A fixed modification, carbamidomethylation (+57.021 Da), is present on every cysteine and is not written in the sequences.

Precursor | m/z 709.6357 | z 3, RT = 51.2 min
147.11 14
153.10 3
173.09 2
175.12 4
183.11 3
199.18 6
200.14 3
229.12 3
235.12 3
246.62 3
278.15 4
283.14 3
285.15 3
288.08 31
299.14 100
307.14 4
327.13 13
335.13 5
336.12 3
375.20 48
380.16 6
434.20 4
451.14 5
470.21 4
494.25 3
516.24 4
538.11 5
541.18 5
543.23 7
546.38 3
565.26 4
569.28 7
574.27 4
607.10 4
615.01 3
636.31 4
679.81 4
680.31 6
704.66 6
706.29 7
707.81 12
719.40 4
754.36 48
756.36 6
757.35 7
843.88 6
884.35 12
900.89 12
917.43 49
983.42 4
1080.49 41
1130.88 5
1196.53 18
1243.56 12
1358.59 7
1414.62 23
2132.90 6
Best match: YYDGDVGNYYYGQGHPMK
Match confidence: high
Lower-ranked matches: none found
Chemical formula: C97H127N23O30S; Explained intensity: 74%; Source protein: Histone deacetylase 1 (HDAC1, Q13547); Observed mass: 2125.885 Da; Stretches of unproven order: D3-D5, G7-N8, G12-Q13, G14-H15
Matched peaks:
- 299.14: a2
- 917.43: y8
- 375.20: y3
- 754.36: y7
- 1080.49: y9
- 288.08: int. DGD
- 1414.62: y12
- 147.11: y1
- 327.13: b2
- 1243.56: y10
- 707.81: y12(2+)
- 900.89: y16(2+)
- 884.35: b8
- 757.35: y13(2+)
- 569.28: y5
- 680.31: y6-17
- 335.13: int. GNY
- 434.20: int. VGNY
- 278.15: y2
- 336.12: int. YDG
- 494.25: y4-18
- 285.15: y5(2+)
- 235.12: int. HP

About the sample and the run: Organism: Homo sapiens. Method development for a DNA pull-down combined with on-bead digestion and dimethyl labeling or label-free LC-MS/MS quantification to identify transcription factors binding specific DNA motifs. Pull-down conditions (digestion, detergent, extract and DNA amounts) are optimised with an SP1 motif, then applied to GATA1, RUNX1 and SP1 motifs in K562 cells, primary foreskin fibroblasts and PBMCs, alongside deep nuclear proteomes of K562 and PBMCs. Sample conditions: strain: K562; treatment: none (nuclear proteome); extract: nuclear extract, FASP digest; method: label-free, SAX fractionation; fraction: SAX pH 4. Fragmentation was done with HCD.